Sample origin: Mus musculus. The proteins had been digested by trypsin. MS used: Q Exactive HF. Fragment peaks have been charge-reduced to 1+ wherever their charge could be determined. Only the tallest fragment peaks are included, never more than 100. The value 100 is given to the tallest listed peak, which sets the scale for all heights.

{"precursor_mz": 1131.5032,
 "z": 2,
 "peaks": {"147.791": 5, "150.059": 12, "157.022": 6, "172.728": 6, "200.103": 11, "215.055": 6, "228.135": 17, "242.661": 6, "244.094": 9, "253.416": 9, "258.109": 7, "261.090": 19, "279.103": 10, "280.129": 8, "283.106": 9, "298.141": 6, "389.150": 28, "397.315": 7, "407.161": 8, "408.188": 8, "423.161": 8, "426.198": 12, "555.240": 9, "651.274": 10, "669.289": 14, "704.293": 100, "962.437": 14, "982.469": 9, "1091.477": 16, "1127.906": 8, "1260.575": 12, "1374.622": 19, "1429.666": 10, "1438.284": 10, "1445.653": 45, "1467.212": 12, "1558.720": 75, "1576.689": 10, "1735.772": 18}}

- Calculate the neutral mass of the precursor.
  M = (m/z − 1.00728) × 2 = 2260.992 Da.

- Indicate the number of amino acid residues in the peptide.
  21 residues.

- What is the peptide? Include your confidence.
  LNEGNSAMANGIEKEPEAQEM - 99%

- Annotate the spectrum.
  y1 150.06 | y2 279.10 | y3 407.16 | y6 704.29 | y11 1260.58 | y12 1374.62 | y13 1445.65 | y14 1576.69 | b2 228.14 | b14 1429.67 | b15 1558.72 | y2-H2O 261.09 | y3-H2O 389.15 | b7-NH3 669.29 | AQ internal 200.10 | NE internal 244.09 | QE internal 258.11 | PEA-H2O internal 280.13 | PEA internal 298.14 | PEAQ internal 426.20 | PEAQE internal 555.24

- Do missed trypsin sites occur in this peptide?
  1, namely after K14.

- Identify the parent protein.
  Septin-9 (Septin9, Q80UG5), residues 563 to 583.